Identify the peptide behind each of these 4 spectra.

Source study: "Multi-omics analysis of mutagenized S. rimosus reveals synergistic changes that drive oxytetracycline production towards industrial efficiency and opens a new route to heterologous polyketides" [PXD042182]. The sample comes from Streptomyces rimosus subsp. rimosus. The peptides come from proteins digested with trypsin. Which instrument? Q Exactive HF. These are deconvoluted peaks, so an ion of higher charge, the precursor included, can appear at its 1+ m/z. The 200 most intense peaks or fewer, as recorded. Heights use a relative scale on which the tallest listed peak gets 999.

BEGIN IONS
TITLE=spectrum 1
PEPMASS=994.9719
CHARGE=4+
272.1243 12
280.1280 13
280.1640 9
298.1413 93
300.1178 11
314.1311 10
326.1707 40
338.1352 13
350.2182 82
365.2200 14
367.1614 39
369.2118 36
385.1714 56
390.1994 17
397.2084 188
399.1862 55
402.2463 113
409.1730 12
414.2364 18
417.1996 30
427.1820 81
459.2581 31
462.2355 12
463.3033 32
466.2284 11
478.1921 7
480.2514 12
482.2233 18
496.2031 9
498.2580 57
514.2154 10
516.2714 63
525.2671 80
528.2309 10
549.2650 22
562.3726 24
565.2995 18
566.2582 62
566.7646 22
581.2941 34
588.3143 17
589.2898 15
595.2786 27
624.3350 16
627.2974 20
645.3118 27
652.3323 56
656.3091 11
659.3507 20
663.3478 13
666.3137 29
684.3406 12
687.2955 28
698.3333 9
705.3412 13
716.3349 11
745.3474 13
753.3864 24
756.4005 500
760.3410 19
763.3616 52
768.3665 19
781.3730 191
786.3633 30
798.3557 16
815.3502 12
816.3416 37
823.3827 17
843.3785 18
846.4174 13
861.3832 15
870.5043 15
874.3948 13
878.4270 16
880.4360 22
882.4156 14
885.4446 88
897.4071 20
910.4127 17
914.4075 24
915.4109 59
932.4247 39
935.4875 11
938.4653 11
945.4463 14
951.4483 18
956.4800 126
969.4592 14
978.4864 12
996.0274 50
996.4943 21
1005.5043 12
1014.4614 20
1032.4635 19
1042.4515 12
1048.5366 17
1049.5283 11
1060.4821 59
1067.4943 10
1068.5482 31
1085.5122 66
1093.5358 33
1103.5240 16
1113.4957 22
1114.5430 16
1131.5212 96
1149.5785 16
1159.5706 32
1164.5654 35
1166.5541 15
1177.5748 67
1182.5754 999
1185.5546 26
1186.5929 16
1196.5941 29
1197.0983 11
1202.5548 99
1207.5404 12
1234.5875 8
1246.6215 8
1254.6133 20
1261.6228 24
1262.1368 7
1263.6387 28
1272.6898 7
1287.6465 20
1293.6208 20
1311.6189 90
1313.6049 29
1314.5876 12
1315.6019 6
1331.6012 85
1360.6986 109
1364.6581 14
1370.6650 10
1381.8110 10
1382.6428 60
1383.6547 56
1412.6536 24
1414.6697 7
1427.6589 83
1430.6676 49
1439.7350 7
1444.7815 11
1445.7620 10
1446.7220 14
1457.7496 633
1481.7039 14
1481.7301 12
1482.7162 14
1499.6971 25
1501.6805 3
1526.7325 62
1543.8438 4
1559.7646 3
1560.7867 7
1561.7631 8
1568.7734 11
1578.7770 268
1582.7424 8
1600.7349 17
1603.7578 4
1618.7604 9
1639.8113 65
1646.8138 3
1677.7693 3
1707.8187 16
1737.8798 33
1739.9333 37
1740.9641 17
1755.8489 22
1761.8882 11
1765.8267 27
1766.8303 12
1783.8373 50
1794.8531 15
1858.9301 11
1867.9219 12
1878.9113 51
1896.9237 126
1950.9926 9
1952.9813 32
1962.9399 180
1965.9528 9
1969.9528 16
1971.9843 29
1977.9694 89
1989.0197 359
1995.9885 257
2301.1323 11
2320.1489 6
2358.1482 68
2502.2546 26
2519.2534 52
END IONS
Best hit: VSETVEDTAQAAEVSTPVAEPASEPVAEPEAEPAADGAVR
Confidence: 0.99
Precursor mass error: -3.1 ppm
Protein match: Ribonuclease E (rne, A0ABY3Z6B9)
Fragment matches:
y12: 1182.58
y8: 756.40
y16: 1578.78
y16-NH3²⁺: 781.37
internal PVAE: 397.21
y20: 1962.94
y10: 956.48
y4: 402.25
b12: 1202.55
b11: 1131.52
b3-H2O: 298.14
y13: 1311.62
y9: 885.44
b13: 1331.60
internal AEPE: 427.18
y11: 1085.51
b5: 516.27
y14: 1382.64
b10: 1060.48
b5-H2O: 498.26
y14+i: 1383.65
internal EPAS: 385.17
b4-H2O: 399.19
b14: 1430.67
internal EPV: 326.17
b9: 932.42
internal TPVA: 369.21
y12-H2O: 1164.57
internal PASEPV: 581.29
b4: 417.20
internal PEAEPA: 595.28
b6: 645.31
b15-H2O: 1499.70
b9-H2O: 914.41
b14-H2O: 1412.65
b11-H2O: 1113.50
b6-H2O: 627.30
y13-H2O: 1293.62
y7: 659.35
b7: 760.34
internal PVAEPA: 565.30
b8-H2O: 843.38
internal PASEP: 482.22
y6: 588.31
b16-H2O: 1600.73
a11: 1103.52
y17: 1707.82
y18: 1794.85
b8: 861.38
y15+i: 1482.72
y14-H2O: 1364.66
y15: 1481.73
b13-NH3: 1314.59
internal AAE: 272.12
y13²⁺: 656.31
y10-H2O: 938.47
internal SEP: 314.13
b16: 1618.76
y16-NH3: 1561.76
y29-H2O²⁺: 1414.67
y16-H2O: 1560.79
b13-NH3+i: 1315.60

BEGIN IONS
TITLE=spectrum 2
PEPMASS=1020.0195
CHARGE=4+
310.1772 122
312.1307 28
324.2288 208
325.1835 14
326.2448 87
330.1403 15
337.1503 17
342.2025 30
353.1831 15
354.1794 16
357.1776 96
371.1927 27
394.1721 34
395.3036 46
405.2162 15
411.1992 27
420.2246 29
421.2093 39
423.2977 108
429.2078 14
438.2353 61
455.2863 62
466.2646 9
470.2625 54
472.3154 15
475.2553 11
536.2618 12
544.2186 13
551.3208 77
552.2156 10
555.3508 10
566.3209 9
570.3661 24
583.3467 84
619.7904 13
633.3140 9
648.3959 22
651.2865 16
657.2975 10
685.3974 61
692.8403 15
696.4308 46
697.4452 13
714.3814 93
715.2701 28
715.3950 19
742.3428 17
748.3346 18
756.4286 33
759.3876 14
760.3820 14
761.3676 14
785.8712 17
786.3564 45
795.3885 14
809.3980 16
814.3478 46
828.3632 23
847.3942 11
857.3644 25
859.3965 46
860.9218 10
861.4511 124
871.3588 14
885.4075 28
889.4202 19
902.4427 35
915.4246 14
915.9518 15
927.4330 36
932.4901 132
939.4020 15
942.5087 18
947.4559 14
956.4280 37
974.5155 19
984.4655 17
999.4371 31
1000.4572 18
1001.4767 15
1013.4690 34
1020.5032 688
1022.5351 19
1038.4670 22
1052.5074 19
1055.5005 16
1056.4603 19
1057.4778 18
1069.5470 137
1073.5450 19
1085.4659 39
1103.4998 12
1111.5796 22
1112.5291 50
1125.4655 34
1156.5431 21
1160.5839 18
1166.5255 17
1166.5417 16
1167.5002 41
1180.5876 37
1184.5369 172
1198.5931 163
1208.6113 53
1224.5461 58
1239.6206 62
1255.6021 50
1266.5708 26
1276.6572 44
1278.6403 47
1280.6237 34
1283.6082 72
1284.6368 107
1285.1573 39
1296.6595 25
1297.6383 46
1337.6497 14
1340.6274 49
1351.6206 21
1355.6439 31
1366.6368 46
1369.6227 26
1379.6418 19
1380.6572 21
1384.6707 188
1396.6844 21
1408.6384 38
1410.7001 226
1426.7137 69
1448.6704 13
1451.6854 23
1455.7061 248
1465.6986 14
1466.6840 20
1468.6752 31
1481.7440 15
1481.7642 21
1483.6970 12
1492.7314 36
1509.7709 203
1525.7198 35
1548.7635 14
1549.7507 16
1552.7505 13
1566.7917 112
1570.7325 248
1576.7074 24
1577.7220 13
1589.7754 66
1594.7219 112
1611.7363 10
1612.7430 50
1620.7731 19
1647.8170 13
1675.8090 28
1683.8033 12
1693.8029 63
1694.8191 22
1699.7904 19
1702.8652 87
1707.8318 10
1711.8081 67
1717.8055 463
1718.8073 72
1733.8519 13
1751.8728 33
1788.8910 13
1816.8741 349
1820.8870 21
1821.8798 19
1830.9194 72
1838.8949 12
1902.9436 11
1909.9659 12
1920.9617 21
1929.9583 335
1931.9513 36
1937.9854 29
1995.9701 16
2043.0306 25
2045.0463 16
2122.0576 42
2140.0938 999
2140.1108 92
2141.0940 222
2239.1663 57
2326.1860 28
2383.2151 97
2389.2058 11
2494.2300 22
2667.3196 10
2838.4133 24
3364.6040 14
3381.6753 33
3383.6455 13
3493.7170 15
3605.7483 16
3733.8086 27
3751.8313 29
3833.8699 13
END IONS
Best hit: LIVEQIYDHQGNVGQGSVPILVFDAWEHAFYLQYK
Confidence: 0.99
Precursor mass error: +0.4 ppm
Protein match: Superoxide dismutase (sodF1, A0ABY3Z643)
Fragment matches:
y17: 2140.09
y13: 1717.81
y14: 1816.87
y15: 1929.96
y12: 1570.73
y11: 1455.71
b12: 1410.70
y17+i: 2141.09
internal PIL: 324.23
b13: 1509.77
y10: 1384.67
y9: 1198.59
y8: 1069.55
y7: 932.49
y6: 861.45
y2: 310.18
b14: 1566.79
internal VPIL: 423.30
y22²⁺: 1284.64
y20: 2383.22
internal VEQ: 357.18
y5: 714.38
b3: 326.24
b5: 583.35
y4: 551.32
y13+i: 1718.81
b4: 455.29
y3: 438.24
internal PILVFD: 685.40
y18: 2239.17
internal IVEQ: 470.26
b11-H2O: 1278.64
b6: 696.43
y13²⁺: 859.40
y17-H2O: 2122.06
y3-NH3: 421.21
y22²⁺+i: 1285.16
y9-H2O: 1180.59
b13-NH3: 1492.73
b16: 1751.87
internal IVE: 342.20
b18: 1937.99
y3-H2O: 420.22
y32: 3751.83
y19: 2326.19
internal EQI: 371.19
y32-H2O: 3733.81
b11: 1296.66
y16: 2043.03
y25: 2838.41
internal PILVF: 570.37
y21-NH3: 2494.23
b9: 1111.58
b17-H2O: 1820.89
b18-NH3: 1920.96
a13: 1481.76
b17-H2O+i: 1821.88
y5+i: 715.40
y13-H2O: 1699.79
b8: 974.52
y12²⁺: 785.87
b14-NH3: 1549.75
y31-NH3: 3605.75
internal EQI-H2O: 353.18
y10²⁺: 692.84
internal QIY: 405.22
internal GQGS: 330.14
y29-NH3: 3364.60
b16-H2O: 1733.85
b6+i: 697.45
y33-NH3: 3833.87
internal YDHQ: 544.22
a18: 1909.97
b17: 1838.89
internal LVFD: 475.26
a5: 555.35
b5-NH3: 566.32

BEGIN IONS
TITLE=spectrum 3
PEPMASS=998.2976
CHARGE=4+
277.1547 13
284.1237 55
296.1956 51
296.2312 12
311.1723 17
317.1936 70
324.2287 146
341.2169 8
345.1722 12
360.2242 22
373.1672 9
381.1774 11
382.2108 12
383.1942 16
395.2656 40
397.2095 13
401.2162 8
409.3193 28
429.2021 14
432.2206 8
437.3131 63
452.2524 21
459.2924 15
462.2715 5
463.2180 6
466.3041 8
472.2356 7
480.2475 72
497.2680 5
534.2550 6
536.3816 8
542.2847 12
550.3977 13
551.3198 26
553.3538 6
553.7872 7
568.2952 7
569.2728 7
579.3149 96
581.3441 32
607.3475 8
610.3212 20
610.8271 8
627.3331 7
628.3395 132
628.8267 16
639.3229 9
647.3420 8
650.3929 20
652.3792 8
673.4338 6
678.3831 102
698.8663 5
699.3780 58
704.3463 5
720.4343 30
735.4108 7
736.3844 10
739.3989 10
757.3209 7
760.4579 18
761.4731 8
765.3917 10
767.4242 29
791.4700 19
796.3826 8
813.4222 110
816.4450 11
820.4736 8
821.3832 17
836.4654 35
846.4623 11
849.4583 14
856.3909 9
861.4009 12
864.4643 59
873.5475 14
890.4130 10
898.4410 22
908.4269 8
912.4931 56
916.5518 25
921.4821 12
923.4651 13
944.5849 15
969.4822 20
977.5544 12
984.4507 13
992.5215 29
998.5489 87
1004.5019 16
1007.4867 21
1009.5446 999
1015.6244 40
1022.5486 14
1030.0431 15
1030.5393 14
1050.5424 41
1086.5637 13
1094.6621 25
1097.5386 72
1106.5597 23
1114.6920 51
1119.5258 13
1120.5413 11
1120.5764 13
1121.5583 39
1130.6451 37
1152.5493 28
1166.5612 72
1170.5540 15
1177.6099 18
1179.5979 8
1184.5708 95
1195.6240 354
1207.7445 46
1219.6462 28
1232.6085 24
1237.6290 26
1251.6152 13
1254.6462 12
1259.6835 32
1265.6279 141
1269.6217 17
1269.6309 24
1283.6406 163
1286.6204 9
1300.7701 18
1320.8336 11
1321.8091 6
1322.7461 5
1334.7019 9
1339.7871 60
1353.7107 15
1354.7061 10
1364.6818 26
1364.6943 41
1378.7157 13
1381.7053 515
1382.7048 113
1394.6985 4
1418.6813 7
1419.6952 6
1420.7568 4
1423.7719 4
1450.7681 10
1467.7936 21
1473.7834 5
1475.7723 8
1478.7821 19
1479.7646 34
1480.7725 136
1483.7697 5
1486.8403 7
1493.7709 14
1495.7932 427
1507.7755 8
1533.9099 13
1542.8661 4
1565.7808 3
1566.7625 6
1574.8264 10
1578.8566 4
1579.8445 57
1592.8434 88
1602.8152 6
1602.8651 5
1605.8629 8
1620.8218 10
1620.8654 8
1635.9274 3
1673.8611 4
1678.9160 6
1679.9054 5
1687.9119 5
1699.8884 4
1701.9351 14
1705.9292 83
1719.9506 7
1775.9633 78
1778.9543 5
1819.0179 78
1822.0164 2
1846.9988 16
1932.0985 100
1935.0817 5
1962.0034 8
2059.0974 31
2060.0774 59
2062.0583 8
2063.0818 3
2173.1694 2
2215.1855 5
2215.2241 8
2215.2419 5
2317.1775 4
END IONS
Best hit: LYGEAINHAQSVVLPLLLPDAPVVVWWPVNAPVDAAR
Confidence: 0.99
Precursor mass error: +1.1 ppm
Protein match: Glucose-6-phosphate dehydrogenase subunit (SRIMR7_31465, A0ABY3Z8Q1)
Fragment matches:
y10: 1009.54
y12: 1381.71
b14: 1495.79
y11: 1195.62
b12: 1283.64
internal LPL: 324.23
b12-H2O: 1265.63
y13: 1480.77
y6: 628.34
y12+i: 1382.70
y8: 813.42
b18: 1932.10
internal PDAPVV: 579.31
b11: 1184.57
b15: 1592.84
b16: 1705.93
y16: 1775.96
b17: 1819.02
internal PDAPV: 480.25
b11-H2O: 1166.56
b10: 1097.54
y3: 317.19
internal LPLL: 437.31
y7: 699.38
y14: 1579.84
y9: 912.49
internal PDA: 284.12
internal PVV: 296.20
b13-H2O: 1364.69
internal PVVV: 395.27
internal PVVVW: 581.34
y10-NH3: 992.52
internal PVVVWW: 767.42
y12-NH3: 1364.68
b8: 898.44
a14: 1467.79
b9: 969.48
y11-H2O: 1177.61
internal PVN: 311.17
internal DAPV: 383.19
y17: 1847.00
y19²⁺: 1030.04
y19²⁺+i: 1030.54
b2: 277.15
internal LPDA: 397.21
internal PVNA: 382.21
internal WW-CO: 345.17
internal PDAP: 381.18
b15-H2O: 1574.83
b14-H2O²⁺: 739.40
internal WW: 373.17
y4: 432.22
b6: 647.34
b21: 2215.22
y32-H2O²⁺: 1719.95
internal VWW: 472.24
b4: 463.22
b5: 534.26
y15: 1678.92
b16-H2O: 1687.91
y15+i: 1679.91

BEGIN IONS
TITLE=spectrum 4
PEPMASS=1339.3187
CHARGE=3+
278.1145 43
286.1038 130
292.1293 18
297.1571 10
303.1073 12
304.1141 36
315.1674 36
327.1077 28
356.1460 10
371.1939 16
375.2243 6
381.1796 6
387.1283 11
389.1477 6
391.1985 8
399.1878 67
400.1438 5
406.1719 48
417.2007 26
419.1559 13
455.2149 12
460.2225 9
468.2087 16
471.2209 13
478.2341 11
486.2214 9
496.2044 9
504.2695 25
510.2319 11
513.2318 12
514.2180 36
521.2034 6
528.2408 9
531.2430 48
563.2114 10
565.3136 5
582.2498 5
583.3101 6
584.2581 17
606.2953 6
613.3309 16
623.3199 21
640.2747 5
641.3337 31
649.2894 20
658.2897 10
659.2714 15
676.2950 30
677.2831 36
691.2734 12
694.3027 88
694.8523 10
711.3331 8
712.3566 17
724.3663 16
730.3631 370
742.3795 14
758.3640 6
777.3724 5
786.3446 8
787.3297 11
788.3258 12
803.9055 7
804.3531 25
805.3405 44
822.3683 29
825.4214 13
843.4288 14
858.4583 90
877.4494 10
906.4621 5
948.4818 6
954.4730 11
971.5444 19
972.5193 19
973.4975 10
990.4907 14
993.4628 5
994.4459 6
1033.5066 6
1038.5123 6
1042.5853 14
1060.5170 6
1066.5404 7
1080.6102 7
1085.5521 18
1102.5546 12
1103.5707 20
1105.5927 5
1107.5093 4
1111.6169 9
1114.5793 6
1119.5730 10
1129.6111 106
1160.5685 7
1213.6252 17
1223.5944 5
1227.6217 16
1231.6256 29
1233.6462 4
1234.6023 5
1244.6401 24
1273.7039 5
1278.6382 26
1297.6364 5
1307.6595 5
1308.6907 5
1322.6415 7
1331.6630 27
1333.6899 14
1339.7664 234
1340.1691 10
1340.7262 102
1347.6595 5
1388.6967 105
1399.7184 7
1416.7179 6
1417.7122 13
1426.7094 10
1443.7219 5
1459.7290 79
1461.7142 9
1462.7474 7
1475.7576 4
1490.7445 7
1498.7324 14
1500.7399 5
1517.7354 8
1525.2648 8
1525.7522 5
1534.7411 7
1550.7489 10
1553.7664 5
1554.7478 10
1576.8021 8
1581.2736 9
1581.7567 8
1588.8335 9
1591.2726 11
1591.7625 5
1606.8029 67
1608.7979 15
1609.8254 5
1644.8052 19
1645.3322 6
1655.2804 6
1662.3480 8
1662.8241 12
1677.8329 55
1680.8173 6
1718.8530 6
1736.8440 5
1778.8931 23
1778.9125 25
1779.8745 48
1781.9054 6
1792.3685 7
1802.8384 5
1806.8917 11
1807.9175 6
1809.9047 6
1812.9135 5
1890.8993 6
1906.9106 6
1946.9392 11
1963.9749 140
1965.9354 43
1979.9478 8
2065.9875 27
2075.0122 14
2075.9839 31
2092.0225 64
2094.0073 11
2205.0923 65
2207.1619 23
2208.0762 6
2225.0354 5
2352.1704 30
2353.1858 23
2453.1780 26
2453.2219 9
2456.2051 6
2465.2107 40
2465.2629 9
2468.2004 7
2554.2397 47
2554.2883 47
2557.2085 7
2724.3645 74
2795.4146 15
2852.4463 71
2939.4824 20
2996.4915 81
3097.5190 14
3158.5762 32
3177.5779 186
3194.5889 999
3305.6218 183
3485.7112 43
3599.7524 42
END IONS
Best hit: DTSINYQPTGSGAGITTFLQGQTAFAGSDSALKPEEVEK
Confidence: 0.99
Precursor mass error: +0.2 ppm
Protein match: Phosphate-binding protein (pstS1, A0ABY3Z5U7)
Fragment matches:
y32: 3194.59
y6: 730.36
y32-NH3: 3177.58
y33-NH3: 3305.62
y19: 1963.97
b3-H2O: 286.10
y10: 1129.61
y13: 1388.70
y7: 858.46
b6: 694.30
y30: 2996.49
y14: 1459.73
y26: 2724.36
y28: 2852.45
b4-H2O: 399.19
y15: 1606.80
y21: 2205.09
y20: 2092.02
y16: 1677.83
y17+i: 1779.87
b5: 531.24
internal NYQ: 406.17
y24: 2554.29
b7-NH3: 805.34
internal NY: 278.11
y34: 3485.71
y35: 3599.75
b5-NH3: 514.22
b6-NH3: 677.28
b3: 304.11
internal SIN: 315.17
y20-NH3+i: 2075.98
b6-H2O: 676.30
y22: 2352.17
b7: 822.37
y12: 1331.66
b4: 417.20
b7-H2O: 804.35
y4: 504.27
y11: 1244.64
y22+i: 2353.19
y17: 1778.89
y29: 2939.48
y8: 971.54
internal YQ: 292.13
y6-H2O: 712.36
internal PEEVE: 584.26
y11-NH3: 1227.62
y27: 2795.41
y30²⁺: 1498.73
y20-NH3: 2075.01
y9: 1042.59
y31: 3097.52
internal PTGSGA: 471.22
y28-H2O²⁺: 1417.71
internal PEEV: 455.21
b5-H2O: 513.23
internal SINY: 478.23
y19-NH3: 1946.94
y13²⁺: 694.85
y28²⁺: 1426.71
internal SIN-H2O: 297.16
internal PEE: 356.15
y19-H2O²⁺: 973.50
y29-NH3²⁺: 1461.71
y10-H2O: 1111.62
y23: 2453.22
internal INY: 391.20
y15²⁺: 803.91
b25: 2557.21
y3: 375.22
y18: 1906.91
y10²⁺: 565.31